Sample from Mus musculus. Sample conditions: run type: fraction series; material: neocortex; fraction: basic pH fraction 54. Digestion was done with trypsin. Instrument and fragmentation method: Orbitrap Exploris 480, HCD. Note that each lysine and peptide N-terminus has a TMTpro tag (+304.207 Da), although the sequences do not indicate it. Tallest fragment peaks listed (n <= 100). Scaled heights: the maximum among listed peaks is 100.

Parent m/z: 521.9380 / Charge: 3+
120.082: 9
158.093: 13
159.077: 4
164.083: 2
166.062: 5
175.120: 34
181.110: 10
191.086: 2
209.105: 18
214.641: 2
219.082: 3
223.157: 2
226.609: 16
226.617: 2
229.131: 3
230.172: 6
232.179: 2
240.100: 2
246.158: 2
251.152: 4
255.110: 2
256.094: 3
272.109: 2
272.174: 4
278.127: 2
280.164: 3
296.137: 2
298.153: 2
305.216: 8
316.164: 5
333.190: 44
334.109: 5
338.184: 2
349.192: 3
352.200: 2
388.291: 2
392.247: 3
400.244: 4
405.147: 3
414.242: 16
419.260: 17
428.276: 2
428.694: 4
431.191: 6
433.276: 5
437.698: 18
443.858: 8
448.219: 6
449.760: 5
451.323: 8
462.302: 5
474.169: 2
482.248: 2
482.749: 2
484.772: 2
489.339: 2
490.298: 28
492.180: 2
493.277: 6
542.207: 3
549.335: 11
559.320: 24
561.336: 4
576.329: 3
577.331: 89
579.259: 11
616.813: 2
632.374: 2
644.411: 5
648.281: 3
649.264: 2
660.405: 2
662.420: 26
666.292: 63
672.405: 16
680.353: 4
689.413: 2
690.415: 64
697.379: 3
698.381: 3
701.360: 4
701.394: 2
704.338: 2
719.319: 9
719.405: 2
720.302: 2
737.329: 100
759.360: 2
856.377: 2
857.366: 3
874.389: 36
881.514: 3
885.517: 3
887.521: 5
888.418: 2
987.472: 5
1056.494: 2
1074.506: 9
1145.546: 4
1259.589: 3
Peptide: NASIHASMDSAR
Conf.: confident, 99%
Lower-ranked matches: none close
Formula: C57[13C]7H107N19[15N]2O22S
Precursor mass error: +8.0 ppm
Share of listed intensity explained: 82%
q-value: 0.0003
Source protein: Phospholipid phosphatase-related protein type 4 (Plppr4, Q7TME0)
Precursor neutral mass: 1562.792 Da
Order taken from the database: none
Fragment matches:
y1-NH3	158.093
int AS	159.077
y1	175.120
int HA-CO	181.110
int SM-CO	191.086
int HA	209.105
int SM	219.082
int IH-CO	223.157
y2-NH3	229.131
y2	246.158
int IH	251.152
int HAS-H2O	278.127
int HAS	296.137
cleaved tag	305.216
y3-NH3	316.164
y3	333.190
int SMD	334.109
int SIH	338.184
int ASMD	405.147
b5²⁺	414.242
b1	419.260
y8-H2O²⁺	428.694
y4-NH3	431.191
y8²⁺	437.698
y4	448.219
b6²⁺	449.760
a2	462.302
b2	490.298
b7²⁺	493.277
a3	549.335
b3-H2O	559.320
b3	577.331
y5	579.259
y6-H2O	648.281
y6-NH3	649.264
a4	662.420
y6	666.292
b4-H2O	672.405
b4	690.415
y7-H2O	719.319
y7-NH3	720.302
y7	737.329
y8-H2O	856.377
y8-NH3	857.366
y8	874.389
y9	987.472
y10-H2O	1056.494
y10	1074.506
y11	1145.546